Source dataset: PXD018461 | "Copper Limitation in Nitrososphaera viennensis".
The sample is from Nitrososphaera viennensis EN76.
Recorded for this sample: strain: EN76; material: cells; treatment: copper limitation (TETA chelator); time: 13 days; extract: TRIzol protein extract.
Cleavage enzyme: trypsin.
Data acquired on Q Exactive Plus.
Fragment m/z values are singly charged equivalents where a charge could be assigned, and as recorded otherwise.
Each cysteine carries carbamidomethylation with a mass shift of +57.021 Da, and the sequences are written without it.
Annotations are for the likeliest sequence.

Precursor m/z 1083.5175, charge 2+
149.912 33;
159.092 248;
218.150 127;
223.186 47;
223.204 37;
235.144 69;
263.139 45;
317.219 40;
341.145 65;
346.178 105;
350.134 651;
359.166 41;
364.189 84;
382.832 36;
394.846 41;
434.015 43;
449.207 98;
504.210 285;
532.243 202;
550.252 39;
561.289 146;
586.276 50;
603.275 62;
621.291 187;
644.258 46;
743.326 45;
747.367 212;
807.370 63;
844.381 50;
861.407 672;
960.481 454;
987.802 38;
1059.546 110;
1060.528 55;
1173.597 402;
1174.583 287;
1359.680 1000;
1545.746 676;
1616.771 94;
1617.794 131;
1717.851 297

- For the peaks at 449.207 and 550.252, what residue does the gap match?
  It works out to 101.045, which fits threonine (T) (residue mass 101.048).

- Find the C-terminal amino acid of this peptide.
  K (lysine).

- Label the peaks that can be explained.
  y2 218.150, y3 317.219, y5 561.289, y6 747.367, y7 861.407, y8 960.481, y9 1059.546, y10 1173.597, y11 1359.680, y12 1545.746, y13 1616.771, y14 1717.851, b3 350.134, b4 449.207, b5 550.252, b6 621.291, b7 807.370, y7-NH3 844.381, b5-H2O 532.243, b6-H2O 603.275, int. YV-CO 235.144, int. YV 263.139, int. YVT-H2O 346.178, int. YVT 364.189, int. WWNV 586.276, immonium W 159.092

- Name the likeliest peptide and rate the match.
  ADYVTAWWNVVNWDEVAK
Assignment confidence: very strong
Alternative assignments: n/a

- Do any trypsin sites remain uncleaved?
  No, none.

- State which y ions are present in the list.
  y2, y3, y5, y6, y7, y8, y9, y10, y11, y12, y13 and y14.